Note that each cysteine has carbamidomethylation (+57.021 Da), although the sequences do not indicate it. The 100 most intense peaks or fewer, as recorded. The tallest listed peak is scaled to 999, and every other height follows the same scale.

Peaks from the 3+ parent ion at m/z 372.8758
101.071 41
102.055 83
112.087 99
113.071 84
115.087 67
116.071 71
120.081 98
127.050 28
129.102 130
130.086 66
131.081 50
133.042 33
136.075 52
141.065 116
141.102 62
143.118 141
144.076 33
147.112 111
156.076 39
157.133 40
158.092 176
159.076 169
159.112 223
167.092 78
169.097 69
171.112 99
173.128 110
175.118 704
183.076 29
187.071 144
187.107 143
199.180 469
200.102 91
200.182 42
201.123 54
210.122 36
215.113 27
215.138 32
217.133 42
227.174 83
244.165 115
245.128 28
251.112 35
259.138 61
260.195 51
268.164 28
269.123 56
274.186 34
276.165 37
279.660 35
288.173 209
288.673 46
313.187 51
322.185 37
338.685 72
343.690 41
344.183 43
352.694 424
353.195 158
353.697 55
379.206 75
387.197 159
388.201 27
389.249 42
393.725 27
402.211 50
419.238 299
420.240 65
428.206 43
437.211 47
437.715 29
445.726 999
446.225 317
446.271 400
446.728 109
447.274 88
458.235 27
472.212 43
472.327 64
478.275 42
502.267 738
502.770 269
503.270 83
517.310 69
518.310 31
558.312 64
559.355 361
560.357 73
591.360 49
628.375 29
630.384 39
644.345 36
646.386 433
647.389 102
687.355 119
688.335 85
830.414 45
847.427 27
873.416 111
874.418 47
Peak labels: y1 at 175.118, y2 at 322.185, y3 at 419.238, y3++ at 210.122, y4++ at 288.173, y5++ at 352.694, y7++ at 445.726, y8++ at 502.267, b2 at 227.174, y1-NH3 at 158.092, y3-NH3 at 402.211, y4-NH3 at 558.312, y4-NH3++ at 279.660, y5-NH3 at 687.355, y5-H2O++ at 343.690, y5-NH3++ at 344.183, y7-NH3 at 873.416, y7-NH3++ at 437.211, a2 at 199.180, internal-LG-CO at 143.118, internal-GE-CO at 159.076, internal-LG at 171.112, internal-GE at 187.071, internal-PF-CO at 217.133, internal-PF at 245.128, internal-GEER at 472.212, Imm-E at 102.055, Imm-R-NH3 at 112.087, Imm-F at 120.081, a2 13C at 200.182, y4++ 13C at 288.673, y5++ 13C at 353.195, y5++ 13C2 at 353.697, y3 13C at 420.240, y7-NH3++ 13C at 437.715, y7++ 13C at 446.225, y7++ 13C2 at 446.728, y8++ 13C at 502.770, y8++ 13C2 at 503.270, y7-NH3 13C at 874.418
Rank 1: LLGEERPFR, 99%
Modifications: none
Calculated monoisotopic mass: 1115.6087 Da
Error: -2.8 ppm
Share of listed intensity explained: 59%
Bonds covered: 7 of 8
Precursor neutral mass: 1115.606 Da
Residues whose order the peaks leave open: G3-E4

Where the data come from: Peptides were generated by digestion with trypsin. Instrument: Q Exactive HF, HCD.